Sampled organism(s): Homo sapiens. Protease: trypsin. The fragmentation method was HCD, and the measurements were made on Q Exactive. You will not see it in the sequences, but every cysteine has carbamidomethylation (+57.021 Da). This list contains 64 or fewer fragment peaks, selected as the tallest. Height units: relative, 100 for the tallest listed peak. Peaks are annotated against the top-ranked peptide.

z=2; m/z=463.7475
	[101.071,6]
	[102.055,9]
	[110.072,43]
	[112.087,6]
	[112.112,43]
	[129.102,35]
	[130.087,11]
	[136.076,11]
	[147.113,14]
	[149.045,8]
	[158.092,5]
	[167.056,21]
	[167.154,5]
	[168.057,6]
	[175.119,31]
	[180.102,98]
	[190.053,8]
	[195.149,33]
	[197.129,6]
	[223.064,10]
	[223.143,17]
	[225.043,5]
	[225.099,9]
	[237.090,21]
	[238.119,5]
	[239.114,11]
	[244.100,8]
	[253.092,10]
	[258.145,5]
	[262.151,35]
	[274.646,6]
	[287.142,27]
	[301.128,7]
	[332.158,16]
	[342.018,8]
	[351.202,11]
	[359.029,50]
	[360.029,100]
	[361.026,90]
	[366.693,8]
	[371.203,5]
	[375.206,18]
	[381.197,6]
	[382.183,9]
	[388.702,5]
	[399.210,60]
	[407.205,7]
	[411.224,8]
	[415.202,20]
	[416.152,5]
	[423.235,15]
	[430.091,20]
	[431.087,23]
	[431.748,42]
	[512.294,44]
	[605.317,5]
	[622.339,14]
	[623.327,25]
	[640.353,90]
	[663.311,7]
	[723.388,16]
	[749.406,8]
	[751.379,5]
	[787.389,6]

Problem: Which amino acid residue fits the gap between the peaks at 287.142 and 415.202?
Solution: Difference 128.060, in line with glutamine (Q) (residue mass 128.059).

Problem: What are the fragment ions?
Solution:
175.119	y1 +R
262.151	y2 +S
399.210	y3 +H
512.294	y4 +I
640.353	y5 +Q
787.389	y6 +M(+15.99)
287.142	b2 +(+26.02)-IM(+15.99)
415.202	b3 +Q
158.092	y1-NH3
381.197	y3-H2O
382.183	y3-NH3
622.339	y5-H2O
623.327	y5-NH3
723.388	y6-CH4SO
223.143	b2-CH4SO
351.202	b3-CH4SO
112.112	a1
431.748	p-CH4SO++
101.071	immonium Q
110.072	immonium H
112.087	immonium R-NH3

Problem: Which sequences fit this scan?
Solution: (+26.02)-IM(+15.99)QIHSR - high

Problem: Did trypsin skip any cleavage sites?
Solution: Count: 0.

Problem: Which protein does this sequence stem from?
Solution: 26S proteasome regulatory subunit 6A (PSMC3, P17980), residues 365 to 371.

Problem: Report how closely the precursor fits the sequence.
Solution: theoretical_mz=463.7475; error=+0.1 ppm.